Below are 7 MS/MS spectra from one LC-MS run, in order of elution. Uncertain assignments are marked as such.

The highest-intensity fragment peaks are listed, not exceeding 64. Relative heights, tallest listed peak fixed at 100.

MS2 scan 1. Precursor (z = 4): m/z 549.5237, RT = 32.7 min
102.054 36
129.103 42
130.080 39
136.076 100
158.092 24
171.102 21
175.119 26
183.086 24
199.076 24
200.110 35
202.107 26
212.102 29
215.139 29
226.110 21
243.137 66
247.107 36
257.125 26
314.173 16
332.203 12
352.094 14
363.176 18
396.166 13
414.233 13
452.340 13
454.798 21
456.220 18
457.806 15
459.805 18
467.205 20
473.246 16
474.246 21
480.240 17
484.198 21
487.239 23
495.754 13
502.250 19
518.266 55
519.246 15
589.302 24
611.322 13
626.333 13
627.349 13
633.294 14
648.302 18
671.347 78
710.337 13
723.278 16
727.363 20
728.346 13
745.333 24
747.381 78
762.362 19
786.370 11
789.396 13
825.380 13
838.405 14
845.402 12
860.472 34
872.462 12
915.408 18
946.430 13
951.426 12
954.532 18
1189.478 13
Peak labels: Y immonium (136.076), y7 (747.381), y4 (518.266), a1 (102.054), y8 (860.472), y1 (175.119), y1-NH3 (158.092), y5 (589.302), b8-H2O (946.430)
Proposed peptides:
1. EYGISREEQDKISAASQQR: 90%
Modified residues: none; Taxon: Corynebacterium glutamicum; Order not shown by the fragments: E1-K11, S13-A14, S16-Q18

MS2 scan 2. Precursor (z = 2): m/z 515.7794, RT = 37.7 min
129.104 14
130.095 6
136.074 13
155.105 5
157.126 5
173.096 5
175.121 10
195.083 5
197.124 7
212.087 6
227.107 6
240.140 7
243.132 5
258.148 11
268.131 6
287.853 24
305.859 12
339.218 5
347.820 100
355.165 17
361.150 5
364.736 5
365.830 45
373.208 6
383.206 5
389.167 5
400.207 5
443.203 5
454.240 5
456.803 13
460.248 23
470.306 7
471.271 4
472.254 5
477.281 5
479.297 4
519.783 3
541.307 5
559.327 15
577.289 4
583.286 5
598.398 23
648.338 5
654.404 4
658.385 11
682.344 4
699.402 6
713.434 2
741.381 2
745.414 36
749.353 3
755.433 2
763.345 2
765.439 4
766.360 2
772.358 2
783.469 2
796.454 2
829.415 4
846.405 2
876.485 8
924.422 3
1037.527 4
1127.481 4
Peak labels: y7 (745.414), y4 (460.248), b4-H2O (355.165), y5 (559.327), y6 (658.385), a3 (258.148), y1 (175.121), b3-H2O (268.131), y7++ (373.208), y5-H2O (541.307)
Proposed peptides:
1. DGLSVVPTSR: 99%
Modified residues: none; Taxon: Corynebacterium glutamicum; Order not shown by the fragments: D1-L3, P7-S9

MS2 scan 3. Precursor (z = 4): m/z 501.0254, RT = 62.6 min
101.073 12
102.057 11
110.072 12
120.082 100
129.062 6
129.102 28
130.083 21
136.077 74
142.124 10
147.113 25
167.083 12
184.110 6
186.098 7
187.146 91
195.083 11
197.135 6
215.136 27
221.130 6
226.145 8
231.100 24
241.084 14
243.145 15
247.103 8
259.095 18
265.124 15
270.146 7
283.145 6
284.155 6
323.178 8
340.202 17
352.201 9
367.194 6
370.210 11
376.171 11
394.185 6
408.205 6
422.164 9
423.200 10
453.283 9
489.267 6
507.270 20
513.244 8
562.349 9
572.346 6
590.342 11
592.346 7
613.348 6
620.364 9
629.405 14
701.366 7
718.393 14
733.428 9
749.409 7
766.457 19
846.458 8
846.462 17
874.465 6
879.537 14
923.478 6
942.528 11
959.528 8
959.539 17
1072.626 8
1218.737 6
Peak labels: F immonium (120.082), y3++ (187.146), Y immonium (136.077), y1-H2O (129.102), b2 (215.136), y1 (147.113), int EE-CO (231.100), int LHQQ (507.270), y6 (766.457), int EE (259.095), int PNK (340.202), int NK (243.145), int EE-H2O (241.084), y5 (629.405), y7 (879.537), H immonium (110.072), Q immonium (101.073), int QQL (370.210), int PNKLH (590.342), int PNKL (453.283), y10 (1218.737), int HQQ (394.185)
Proposed peptides:
1. TLEEYFPNKLHQQLIK: 90%
Modified residues: none; Taxon: Corynebacterium glutamicum; Order not shown by the fragments: T1-L2, E3-F6, P7-K9

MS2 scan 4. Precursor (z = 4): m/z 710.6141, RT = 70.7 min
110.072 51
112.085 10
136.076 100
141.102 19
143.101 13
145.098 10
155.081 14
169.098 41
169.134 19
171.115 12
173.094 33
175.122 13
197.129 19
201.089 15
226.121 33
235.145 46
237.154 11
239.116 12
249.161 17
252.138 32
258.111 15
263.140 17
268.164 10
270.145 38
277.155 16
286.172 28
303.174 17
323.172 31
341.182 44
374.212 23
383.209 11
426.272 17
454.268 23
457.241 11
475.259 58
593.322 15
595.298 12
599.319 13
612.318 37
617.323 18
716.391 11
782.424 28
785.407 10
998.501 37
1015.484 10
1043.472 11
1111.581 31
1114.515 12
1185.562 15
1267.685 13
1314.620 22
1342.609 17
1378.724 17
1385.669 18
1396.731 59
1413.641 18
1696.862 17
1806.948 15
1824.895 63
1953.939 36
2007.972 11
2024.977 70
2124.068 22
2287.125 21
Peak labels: Y immonium (136.076), y20 (2024.977), y18 (1824.895), y13 (1396.731), y5 (475.259), H immonium (110.072), int YV-CO (235.145), int PATA (341.182), int PA (169.098), int PAT (270.145), y10 (998.501), y6 (612.318), y19 (1953.939), int AT (173.094), y11 (1111.581), y8 (782.424), int PATAL (454.268), y4 (374.212), y21 (2124.068), y22 (2287.125), b2 (197.129), a2 (169.134), int PA-CO (141.102), int YV (263.140), int LY-CO (249.161), y13-H2O (1378.724), y16 (1696.862), y3 (303.174), int LY (277.155), int AE (201.089), int AEG (258.111), int AT-H2O (155.081), y12 (1267.685), y1 (175.122), y6-NH3 (595.298), int HT (239.116), y20-NH3 (2007.972), y8-NH3++ (383.209), b7 (716.391), int AT-CO (145.098), b3 (268.164)
Proposed peptides:
1. VPATALYVAEGAANDERLSEAVHTAAGR: 99%
Modified residues: none; Taxon: Corynebacterium glutamicum; Order not shown by the fragments: V1-P2, T4-L6, G11-A12, A13-D15, S19-E20, A21-V22, A26-G27

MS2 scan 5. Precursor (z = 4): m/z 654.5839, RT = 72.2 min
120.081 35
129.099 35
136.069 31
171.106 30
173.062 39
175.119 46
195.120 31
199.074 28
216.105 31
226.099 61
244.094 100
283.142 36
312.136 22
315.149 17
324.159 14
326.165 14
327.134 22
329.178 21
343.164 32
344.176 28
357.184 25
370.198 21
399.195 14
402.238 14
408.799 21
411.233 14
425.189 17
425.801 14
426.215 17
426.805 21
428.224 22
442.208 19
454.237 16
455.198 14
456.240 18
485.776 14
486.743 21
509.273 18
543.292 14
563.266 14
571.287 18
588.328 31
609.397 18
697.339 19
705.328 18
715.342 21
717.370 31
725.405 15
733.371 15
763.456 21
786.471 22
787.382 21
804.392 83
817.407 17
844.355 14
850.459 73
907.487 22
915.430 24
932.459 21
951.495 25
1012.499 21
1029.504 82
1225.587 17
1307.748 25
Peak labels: int DGA (244.094), y6 (804.392), y8 (1029.504), y1 (175.119), F immonium (120.081), y4 (588.328), y5 (717.370), y2-NH3 (344.176), y7-NH3 (915.430), y6-NH3 (787.382), y8-NH3 (1012.499), y7 (932.459), b5 (456.240), b8 (725.405)
Proposed peptides:
1. VLDGAVAVFDGKEGVEPQSEQVWR: 90%
Modified residues: none; Taxon: Corynebacterium glutamicum; Order not shown by the fragments: V1-A5, V6-V8, F9-E16, Q21-W23

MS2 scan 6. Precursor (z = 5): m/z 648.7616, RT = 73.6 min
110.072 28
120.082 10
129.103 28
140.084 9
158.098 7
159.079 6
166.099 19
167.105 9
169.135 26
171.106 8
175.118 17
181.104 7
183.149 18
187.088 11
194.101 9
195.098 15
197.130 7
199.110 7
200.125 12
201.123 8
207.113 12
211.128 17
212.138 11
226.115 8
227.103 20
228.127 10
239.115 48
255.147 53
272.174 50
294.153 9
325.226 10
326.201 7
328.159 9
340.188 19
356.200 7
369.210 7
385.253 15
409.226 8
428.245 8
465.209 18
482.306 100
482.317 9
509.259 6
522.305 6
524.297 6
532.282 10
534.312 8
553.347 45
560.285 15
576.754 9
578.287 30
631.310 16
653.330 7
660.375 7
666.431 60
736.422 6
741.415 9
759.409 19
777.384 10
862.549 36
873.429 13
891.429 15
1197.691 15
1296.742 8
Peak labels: y4 (482.306), y6 (666.431), y2-NH3 (255.147), y2 (272.174), b2 (239.115), y5 (553.347), y8 (862.549), b5 (578.287), H immonium (110.072), int PE (227.103), int PEI (340.188), b4 (465.209), y1 (175.118), b6-H2O (631.310), b5-H2O (560.285), y3 (385.253), b8 (891.429), y11 (1197.691), b8-H2O (873.429), b7 (777.384), F immonium (120.082), y12 (1296.742), int PV (197.130)
Proposed peptides:
1. HTPEIAQNLGEVSDKPVKVSFTPVLAPLPR: 90%
Modified residues: none; Taxon: Corynebacterium glutamicum; Order not shown by the fragments: H1-T2, P3-E4, A6-Q7, L9-K18, S20-T22, P23-V24

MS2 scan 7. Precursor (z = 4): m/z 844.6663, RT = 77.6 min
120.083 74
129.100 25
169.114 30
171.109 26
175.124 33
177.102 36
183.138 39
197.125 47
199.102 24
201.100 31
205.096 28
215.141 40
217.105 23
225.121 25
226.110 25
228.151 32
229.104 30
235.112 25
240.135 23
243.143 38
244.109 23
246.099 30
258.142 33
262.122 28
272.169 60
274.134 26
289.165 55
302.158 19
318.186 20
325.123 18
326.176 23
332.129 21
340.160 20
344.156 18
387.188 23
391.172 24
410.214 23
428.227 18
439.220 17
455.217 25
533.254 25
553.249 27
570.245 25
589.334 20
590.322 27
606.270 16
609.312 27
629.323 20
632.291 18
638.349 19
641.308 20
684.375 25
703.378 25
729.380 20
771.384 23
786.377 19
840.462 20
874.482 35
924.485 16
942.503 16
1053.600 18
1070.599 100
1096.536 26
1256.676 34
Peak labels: y10 (1070.599), F immonium (120.083), a2 (177.102), y8 (874.482), y12 (1256.676), y5-H2O++ (258.142), b2 (205.096), y17+++ (609.312), int PLDED (570.245), int EPLD (455.217), int PLD (326.176), b3 (318.186), y10-NH3 (1053.600)
Proposed peptides:
1. GFILNNQLTDFSAEPLDEDGEPVANRVESAK: 60%

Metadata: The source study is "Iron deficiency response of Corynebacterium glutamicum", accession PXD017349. The sample was taken from Corynebacterium glutamicum ATCC 13032. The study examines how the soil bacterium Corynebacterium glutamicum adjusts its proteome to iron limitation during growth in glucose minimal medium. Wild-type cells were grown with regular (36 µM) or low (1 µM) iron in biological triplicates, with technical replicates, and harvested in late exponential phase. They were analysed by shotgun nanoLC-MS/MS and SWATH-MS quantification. Experimental condition: strain: ATCC 13032; genotype: wild type; material: cells; medium: glucose minimal medium; time: late exponential phase; treatment: regular iron; dose: 36 µM iron. Enzymatic digestion was performed using trypsin. The peptides were measured on TripleTOF 6600.